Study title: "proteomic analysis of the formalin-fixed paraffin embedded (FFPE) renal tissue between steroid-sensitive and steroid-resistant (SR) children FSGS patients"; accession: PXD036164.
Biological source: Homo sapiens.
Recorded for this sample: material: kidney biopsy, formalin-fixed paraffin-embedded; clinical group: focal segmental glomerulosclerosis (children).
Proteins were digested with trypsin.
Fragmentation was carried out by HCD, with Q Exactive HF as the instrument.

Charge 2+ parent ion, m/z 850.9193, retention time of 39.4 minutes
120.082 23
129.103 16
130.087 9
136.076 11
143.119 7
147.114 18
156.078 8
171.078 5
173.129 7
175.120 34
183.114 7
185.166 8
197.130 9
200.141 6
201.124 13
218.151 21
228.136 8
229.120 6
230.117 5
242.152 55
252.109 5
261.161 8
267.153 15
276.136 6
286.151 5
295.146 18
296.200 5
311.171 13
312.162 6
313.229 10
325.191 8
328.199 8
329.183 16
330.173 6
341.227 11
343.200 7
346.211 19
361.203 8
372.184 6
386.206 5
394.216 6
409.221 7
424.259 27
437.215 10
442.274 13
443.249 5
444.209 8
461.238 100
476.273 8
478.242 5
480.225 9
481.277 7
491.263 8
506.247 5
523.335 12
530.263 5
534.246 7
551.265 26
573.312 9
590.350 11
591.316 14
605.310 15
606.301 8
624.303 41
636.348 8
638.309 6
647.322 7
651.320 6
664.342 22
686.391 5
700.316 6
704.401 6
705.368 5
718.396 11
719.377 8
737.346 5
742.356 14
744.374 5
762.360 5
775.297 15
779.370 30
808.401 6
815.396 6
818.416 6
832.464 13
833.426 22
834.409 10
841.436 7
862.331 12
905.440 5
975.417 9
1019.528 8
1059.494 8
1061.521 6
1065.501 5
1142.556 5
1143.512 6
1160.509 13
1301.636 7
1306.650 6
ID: GALVTVGQLSC[+47.9847]YDQAK [good]
Modifications: trioxidation on C11
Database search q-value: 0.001
From protein: Mitochondrial dicarboxylate carrier (SLC25A10, Q9UBX3)
Position in protein: 171-186
Measured neutral mass: 1699.824 Da
Fragment annotation: 461.238 y4, 242.152 b3, 624.303 y5, 424.259 b5-H2O, 218.151 y2, 346.211 y3, 147.114 y1, 129.103 y1-H2O, 329.183 y3-NH3, 775.297 y6, 442.274 b5, 201.124 y2-NH3, 862.331 y7, 136.076 Imm-Y, 130.087 y1-NH3, 975.417 y8, 444.209 y4-NH3, 328.199 y3-H2O, 200.141 y2-H2O, 386.206 int. TVGQ